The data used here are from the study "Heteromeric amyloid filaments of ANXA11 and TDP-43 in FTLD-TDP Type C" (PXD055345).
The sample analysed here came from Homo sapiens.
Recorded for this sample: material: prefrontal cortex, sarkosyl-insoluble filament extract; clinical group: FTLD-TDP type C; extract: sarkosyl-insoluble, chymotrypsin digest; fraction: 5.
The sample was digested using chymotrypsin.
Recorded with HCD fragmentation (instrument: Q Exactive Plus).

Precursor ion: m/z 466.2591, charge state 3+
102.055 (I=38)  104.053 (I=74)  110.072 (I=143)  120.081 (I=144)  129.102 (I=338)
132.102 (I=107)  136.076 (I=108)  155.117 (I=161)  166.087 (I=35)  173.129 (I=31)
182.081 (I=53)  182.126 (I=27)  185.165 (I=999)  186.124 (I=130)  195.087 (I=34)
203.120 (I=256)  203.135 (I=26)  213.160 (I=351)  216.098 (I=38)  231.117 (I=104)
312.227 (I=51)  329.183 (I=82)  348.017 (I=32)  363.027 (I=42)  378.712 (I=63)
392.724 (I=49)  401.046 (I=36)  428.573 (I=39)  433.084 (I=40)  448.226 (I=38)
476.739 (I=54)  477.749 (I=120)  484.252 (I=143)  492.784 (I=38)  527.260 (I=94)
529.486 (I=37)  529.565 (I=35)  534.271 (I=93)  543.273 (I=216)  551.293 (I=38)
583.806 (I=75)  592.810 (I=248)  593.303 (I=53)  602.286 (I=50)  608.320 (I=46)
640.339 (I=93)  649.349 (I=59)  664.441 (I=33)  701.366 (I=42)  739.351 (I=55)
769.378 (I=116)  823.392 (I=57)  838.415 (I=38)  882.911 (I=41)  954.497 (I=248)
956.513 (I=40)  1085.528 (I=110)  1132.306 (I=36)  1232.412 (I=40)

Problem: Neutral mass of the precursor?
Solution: Using (m/z − 1.00728) × 3, the mass is 1395.755 Da.

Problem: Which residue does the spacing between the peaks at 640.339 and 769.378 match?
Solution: They sit 129.039 apart, and that matches glutamate (E) (residue mass 129.043).

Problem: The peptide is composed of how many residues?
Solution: 14 residues.

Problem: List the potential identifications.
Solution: VIVMGKEGVHGGTL (99%)

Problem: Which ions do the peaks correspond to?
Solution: 102.06 imm. E | 104.05 imm. M | 110.07 imm. H | 132.10 y1 | 185.17 a2 | 186.12 GK internal | 195.09 HG internal | 203.12 VM-CO internal | 213.16 b2 | 216.10 GGT internal | 231.12 VM internal | 312.23 b3 | 329.18 y4-H2O | 477.75 y10²⁺ | 484.25 y5 | 534.27 y11-H2O²⁺ | 543.27 y11²⁺ | 583.81 y12-H2O²⁺ | 592.81 y12²⁺ | 640.34 y7 | 649.35 y13²⁺ | 769.38 y8 | 954.50 y10 | 1085.53 y11

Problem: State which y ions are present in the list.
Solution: y1, y5, y7, y8, y10, y11, y12 and y13.

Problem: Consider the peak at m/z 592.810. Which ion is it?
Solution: The ion y12²⁺ gives the peak at m/z 592.810; it corresponds to the last 12 residues (VMGKEGVHGGTL), charge 2+.

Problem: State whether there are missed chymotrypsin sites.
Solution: No missed sites.